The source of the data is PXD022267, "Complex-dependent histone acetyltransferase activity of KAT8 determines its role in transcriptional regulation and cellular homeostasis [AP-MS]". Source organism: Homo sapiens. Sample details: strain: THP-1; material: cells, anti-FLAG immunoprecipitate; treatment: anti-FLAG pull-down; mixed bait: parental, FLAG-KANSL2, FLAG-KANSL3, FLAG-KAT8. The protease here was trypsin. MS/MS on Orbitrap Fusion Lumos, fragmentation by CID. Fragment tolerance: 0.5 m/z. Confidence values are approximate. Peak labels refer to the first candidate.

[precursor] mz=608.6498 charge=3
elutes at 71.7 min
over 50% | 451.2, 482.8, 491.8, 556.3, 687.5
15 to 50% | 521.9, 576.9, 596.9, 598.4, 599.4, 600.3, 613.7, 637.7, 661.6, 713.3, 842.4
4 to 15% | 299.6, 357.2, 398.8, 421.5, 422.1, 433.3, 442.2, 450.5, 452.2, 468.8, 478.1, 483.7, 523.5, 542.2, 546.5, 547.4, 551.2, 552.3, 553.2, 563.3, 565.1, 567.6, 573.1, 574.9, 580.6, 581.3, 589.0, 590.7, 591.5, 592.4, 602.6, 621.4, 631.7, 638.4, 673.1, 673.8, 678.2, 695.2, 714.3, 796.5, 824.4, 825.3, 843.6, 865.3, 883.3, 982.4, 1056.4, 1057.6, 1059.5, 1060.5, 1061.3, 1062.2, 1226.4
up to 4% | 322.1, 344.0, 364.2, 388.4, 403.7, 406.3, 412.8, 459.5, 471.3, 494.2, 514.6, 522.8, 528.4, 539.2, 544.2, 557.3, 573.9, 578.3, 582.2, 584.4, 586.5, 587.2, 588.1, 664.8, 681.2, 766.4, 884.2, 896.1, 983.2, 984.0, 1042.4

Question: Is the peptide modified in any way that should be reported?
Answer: Yes. Modification(s): a TMTpro tag on the N-terminus, oxidation on M2 and a TMTpro tag on K10.

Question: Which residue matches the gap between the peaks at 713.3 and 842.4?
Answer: Delta = 129.1; match: glutamate (E) (residue mass 129.0).

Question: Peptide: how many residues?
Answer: Length: 10 residues.

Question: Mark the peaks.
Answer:
* 451.2 = y1 +K[TMTpro]
* 598.4 = y2 +F
* 713.3 = y3 +D
* 842.4 = y4 +E
* 406.3 = b1 +[TMTpro]-T
* 553.2 = b2 +M[Oxidation]
* 681.2 = b3 +Q
* 796.5 = b4 +D
* 398.8 = b4 2+
* 883.3 = b5 +S
* 442.2 = b5 2+
* 982.4 = b6 +V
* 491.8 = b6 2+
* 556.3 = b7 2+ +E
* 1226.4 = b8 +D
* 613.7 = b8 2+
* 687.5 = b9 2+ +F
* 581.3 = y2-NH3
* 824.4 = y4-H2O
* 482.8 = b6-H2O 2+
* 547.4 = b7-H2O 2+
* 433.3 = b5-H2O 2+ or y1-H2O
* 602.6 = p-H2O 3+
* 452.2 = y1 M+1
* 582.2 = y2-NH3 M+1
* 714.3 = y3 M+1
* 825.3 = y4-H2O M+1
* 843.6 = y4 M+1
* 884.2 = b5 M+1
* 983.2 = b6 M+1

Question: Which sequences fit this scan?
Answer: [TMTpro]-TM[Oxidation]QDSVEDFK[TMTpro]
Assignment confidence: 99%